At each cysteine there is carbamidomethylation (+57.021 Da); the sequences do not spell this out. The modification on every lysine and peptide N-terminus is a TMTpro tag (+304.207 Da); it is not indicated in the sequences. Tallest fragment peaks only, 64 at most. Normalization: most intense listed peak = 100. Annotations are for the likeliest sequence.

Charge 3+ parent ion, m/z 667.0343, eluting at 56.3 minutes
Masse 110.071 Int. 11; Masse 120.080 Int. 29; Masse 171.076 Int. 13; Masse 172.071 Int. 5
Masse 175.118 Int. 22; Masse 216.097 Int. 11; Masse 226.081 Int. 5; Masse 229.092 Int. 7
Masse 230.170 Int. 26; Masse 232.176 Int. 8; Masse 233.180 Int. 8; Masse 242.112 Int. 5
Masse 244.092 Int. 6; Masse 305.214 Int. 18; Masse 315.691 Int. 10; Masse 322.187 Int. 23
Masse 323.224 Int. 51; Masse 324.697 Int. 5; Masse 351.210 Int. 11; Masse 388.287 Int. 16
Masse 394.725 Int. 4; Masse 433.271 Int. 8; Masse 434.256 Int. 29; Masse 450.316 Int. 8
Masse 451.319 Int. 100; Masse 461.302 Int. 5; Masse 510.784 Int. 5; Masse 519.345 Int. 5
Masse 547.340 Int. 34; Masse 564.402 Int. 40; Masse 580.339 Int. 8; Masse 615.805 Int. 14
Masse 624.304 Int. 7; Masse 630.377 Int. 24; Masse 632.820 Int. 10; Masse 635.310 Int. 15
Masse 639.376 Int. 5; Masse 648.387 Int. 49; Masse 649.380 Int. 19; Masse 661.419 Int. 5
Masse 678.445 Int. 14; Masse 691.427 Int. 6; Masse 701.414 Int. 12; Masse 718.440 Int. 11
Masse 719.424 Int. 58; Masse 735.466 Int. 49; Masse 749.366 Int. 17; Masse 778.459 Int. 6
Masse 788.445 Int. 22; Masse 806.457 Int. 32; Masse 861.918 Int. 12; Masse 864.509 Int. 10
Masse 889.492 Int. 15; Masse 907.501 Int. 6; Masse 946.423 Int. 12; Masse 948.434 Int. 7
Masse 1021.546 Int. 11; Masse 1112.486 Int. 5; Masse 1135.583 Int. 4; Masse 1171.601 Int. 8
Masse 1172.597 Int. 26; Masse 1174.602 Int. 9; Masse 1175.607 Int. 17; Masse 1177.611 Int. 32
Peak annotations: 451.319 -> y1; 564.402 -> y2; 678.445 -> y3; 735.466 -> y4; 864.509 -> y5; 434.256 -> b1; 547.340 -> b2; 648.387 -> b3; 719.424 -> b4; 806.457 -> b5; 907.501 -> b6; 1021.546 -> b7; 1135.583 -> b8; 661.419 -> y3-NH3; 718.440 -> y4-NH3; 630.377 -> b3-H2O; 701.414 -> b4-H2O; 788.445 -> b5-H2O; 889.492 -> b6-H2O; 519.345 -> a2; 691.427 -> a4; 778.459 -> a5; 172.071 -> internal GN; 216.097 -> internal TN; 226.081 -> internal NE-H2O; 229.092 -> internal NN; 244.092 -> internal NE; 305.214 -> whole tag
Ranked matches:
#1 EITASTNNEGNLK | 0.99
Formula: C72[13C]14H145N19[15N]4O30; From protein: Apolipoprotein B-100 (APOB, P04114); Position in protein: 3045-3057; Species: Homo sapiens; Cleavage: one end was not made by the enzyme; Order not fixed by the main ion series: none

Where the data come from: Sample source (organism): Homo sapiens. Proteolysis: trypsin. Acquisition: HCD on Orbitrap Exploris 480.